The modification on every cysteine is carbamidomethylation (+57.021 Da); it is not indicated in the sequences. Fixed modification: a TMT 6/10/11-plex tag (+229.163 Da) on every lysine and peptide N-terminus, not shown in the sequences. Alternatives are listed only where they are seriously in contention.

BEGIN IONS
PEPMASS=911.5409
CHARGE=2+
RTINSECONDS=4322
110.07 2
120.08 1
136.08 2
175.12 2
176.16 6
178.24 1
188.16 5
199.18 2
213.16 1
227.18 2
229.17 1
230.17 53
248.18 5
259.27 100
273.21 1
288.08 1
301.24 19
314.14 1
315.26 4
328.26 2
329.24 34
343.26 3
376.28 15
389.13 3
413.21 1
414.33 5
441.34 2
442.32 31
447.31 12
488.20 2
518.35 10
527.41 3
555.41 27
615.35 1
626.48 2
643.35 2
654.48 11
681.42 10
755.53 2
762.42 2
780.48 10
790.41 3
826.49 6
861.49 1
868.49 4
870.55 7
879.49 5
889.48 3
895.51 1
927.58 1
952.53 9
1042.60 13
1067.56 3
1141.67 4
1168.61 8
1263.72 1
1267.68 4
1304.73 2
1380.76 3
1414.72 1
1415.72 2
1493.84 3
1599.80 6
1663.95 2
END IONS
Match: VILVTDGDVYAAK
Est. probability: 99%
Competing matches: n/a
Modified residues: only the fixed ones; Formula: C78[13C]8H142N16[15N]2O24; Precursor mass error: +1.0 ppm; Bonds covered: 12 of 12; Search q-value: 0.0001; Protein match: Stage V sporulation protein AE (spoVAEA, P40870); Residues: 7-19; Protein's organism: Bacillus subtilis; Precursor neutral mass: 1821.067 Da; Residues whose order the peaks leave open: none
Peak annotations: 136.08 immonium Y; 199.18 int IL-28; 213.16 int LV; 227.18 int IL; 230.17 whole tag; 288.08 int DGD; 301.24 a(1); 329.24 b(1); 376.28 y(1); 389.13 int TDGD; 414.33 a(2); 442.32 b(2); 447.31 y(2); 518.35 y(3); 527.41 a(3); 555.41 b(3); 626.48 a(4); 654.48 b(4); 681.42 y(4); 755.53 b(5); 780.48 y(5); 870.55 b(6); 895.51 y(6); 927.58 b(7); 952.53 y(7); 1042.60 b(8); 1067.56 y(8); 1141.67 b(9); 1168.61 y(9); 1267.68 y(10); 1304.73 b(10); 1380.76 y(11); 1493.84 y(12)

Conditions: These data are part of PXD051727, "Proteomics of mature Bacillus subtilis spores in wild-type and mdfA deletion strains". The biological source of the sample is Bacillus subtilis PY79. Recorded for this sample: strain: PY79; material: mature spores; extract: high pH reversed-phase peptide fraction; fraction: 5. Digestion enzyme: trypsin. The experiment used Orbitrap Fusion as its mass spectrometer.